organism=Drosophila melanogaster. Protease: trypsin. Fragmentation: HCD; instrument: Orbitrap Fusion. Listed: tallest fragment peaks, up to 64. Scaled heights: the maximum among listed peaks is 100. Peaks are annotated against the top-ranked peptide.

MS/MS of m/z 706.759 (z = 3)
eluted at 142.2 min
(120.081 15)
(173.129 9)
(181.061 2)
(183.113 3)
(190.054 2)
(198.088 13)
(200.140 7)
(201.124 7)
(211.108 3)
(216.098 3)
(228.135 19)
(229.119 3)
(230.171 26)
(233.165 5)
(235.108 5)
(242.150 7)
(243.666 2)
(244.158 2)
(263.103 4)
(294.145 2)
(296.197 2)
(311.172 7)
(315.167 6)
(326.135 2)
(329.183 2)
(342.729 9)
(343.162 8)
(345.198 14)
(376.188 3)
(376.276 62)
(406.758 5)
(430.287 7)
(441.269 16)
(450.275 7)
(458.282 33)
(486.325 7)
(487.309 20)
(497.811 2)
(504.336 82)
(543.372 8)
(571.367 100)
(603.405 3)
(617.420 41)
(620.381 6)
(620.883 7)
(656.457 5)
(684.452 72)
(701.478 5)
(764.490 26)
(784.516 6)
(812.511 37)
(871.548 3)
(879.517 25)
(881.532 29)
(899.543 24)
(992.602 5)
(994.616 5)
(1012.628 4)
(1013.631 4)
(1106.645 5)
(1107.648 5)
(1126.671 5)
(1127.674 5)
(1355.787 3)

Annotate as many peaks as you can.
Imm-F	120.08
internal SL-CO	173.13
internal SL-H2O	183.11
internal QS-H2O	198.09
internal LN-CO	200.14
internal SL	201.12
internal QS	216.10
internal LN	228.14
internal LD	229.12
tag ion	230.17
internal DF-CO	235.11
internal LQ	242.15
y2-NH3^2	244.16
internal DF	263.10
internal LQS-H2O	311.17
internal SLN	315.17
internal LQS	329.18
internal NLD	343.16
b1	345.20
internal LDF	376.19
y1	376.28
a2	430.29
b2	458.28
y2-H2O	486.33
y2-NH3	487.31
y2	504.34
a3	543.37
b3	571.37
y3	617.42
a4	656.46
b4	684.45
y4	764.49
a5	784.52
b5	812.51
a6	871.55
y5	879.52
b6-H2O	881.53
b6	899.54
y6	992.60
b7-H2O	994.62
b7	1012.63
b7 M+1	1013.63
y7	1106.65
y7 M+1	1107.65
b8	1126.67
b8 M+1	1127.67

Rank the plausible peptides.
(tmt)-DLLLQSLNLDFLQK(tmt) (prob. 0.99)

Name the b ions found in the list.
b1, b2, b3, b4, b5, b6, b7 and b8.

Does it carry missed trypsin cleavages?
No missed cleavages.

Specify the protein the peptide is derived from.
5'-nucleotidase domain-containing protein 1 (Nt5a, Q961B3), residues 152 to 165.

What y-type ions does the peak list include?
y1, y2, y3, y4, y5, y6 and y7.